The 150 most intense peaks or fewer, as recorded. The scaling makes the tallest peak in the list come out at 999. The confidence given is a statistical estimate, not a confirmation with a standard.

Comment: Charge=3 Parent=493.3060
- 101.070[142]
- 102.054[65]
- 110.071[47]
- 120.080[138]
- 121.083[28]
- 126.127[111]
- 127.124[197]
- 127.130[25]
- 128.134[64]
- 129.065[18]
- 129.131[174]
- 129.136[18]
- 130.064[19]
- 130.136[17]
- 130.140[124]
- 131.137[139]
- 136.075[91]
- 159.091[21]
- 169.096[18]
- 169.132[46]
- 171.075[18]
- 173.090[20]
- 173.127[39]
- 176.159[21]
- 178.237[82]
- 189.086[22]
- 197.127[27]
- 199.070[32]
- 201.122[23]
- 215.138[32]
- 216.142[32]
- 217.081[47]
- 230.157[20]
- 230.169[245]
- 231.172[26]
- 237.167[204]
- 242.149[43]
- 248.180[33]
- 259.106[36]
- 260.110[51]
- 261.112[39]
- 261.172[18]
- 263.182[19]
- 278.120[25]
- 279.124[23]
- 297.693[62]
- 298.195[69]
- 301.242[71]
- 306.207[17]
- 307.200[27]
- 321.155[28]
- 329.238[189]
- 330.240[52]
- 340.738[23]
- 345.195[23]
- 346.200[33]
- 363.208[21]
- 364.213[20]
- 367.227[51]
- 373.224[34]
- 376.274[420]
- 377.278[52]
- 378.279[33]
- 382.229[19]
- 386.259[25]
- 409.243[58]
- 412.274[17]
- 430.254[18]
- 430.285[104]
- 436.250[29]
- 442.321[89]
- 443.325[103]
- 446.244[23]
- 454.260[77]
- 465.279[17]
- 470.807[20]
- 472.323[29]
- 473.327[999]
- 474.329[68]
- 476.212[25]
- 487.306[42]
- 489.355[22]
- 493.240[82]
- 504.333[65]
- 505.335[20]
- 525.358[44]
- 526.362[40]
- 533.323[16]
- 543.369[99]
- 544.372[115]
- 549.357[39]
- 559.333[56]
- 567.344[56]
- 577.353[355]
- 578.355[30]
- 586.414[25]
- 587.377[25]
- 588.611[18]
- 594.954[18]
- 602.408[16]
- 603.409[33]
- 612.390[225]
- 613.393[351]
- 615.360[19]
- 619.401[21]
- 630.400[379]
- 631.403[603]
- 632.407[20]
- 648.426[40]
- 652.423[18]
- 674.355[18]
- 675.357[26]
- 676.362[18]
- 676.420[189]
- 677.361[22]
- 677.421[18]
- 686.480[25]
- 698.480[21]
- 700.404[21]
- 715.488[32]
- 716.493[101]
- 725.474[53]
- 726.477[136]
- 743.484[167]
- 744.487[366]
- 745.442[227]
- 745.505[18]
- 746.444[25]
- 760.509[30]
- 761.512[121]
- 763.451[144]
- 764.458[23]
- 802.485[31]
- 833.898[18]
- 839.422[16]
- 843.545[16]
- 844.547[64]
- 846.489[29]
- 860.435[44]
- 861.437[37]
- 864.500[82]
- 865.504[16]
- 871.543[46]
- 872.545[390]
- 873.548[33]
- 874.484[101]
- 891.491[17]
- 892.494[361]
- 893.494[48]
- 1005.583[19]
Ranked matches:
1) [+229.1629]-VTFVSELPK[+229.1629], probability 0.99
PTMs: a TMT 6/10/11-plex tag on the N-terminus and a TMT 6/10/11-plex tag on K9
Monoisotopic mass: 1476.8958 Da
Share of listed intensity explained: 46%
Bonds covered: 8 of 8
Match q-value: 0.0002
Protein match: medium-chain acyl-CoA ligase (ACSM3, A0ABI7Z5K8)
Residues: 564-572
Order not shown by the fragments: none
Interpreted peaks: 102.054 -> immonium E | 120.080 -> immonium F | 121.083 -> immonium F 13C | 126.127 -> reporter ion | 127.124 -> reporter ion | 127.130 -> reporter ion | 128.134 -> reporter ion | 129.131 -> reporter ion | 129.136 -> reporter ion | 130.136 -> reporter ion | 130.140 -> reporter ion | 131.137 -> reporter ion | 230.169 -> cleaved tag | 231.172 -> cleaved tag 13C | 237.167 -> y(2)++ | 301.242 -> a(1) | 329.238 -> b(1) | 330.240 -> b(1) 13C | 376.274 -> y(1) | 377.278 -> y(1) 13C | 412.274 -> b(2)-H2O | 430.285 -> b(2) | 473.327 -> y(2) | 474.329 -> y(2) 13C | 549.357 -> a(3) | 577.353 -> b(3) | 578.355 -> b(3) 13C | 586.414 -> y(3) | 648.426 -> a(4) | 676.420 -> b(4) | 677.421 -> b(4) 13C | 745.442 -> b(5)-H2O | 746.444 -> b(5)-H2O 13C | 763.451 -> b(5) | 764.458 -> b(5) 13C | 802.485 -> y(5) | 864.500 -> a(6) | 865.504 -> a(6) 13C | 874.484 -> b(6)-H2O | 892.494 -> b(6) | 893.494 -> b(6) 13C | 1005.583 -> b(7)

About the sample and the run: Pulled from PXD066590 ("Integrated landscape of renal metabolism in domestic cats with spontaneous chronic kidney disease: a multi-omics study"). Organism(s): Felis catus. Conditions of this sample: material: kidney cortex. Digested with trypsin. MS/MS acquired on Orbitrap Fusion Lumos.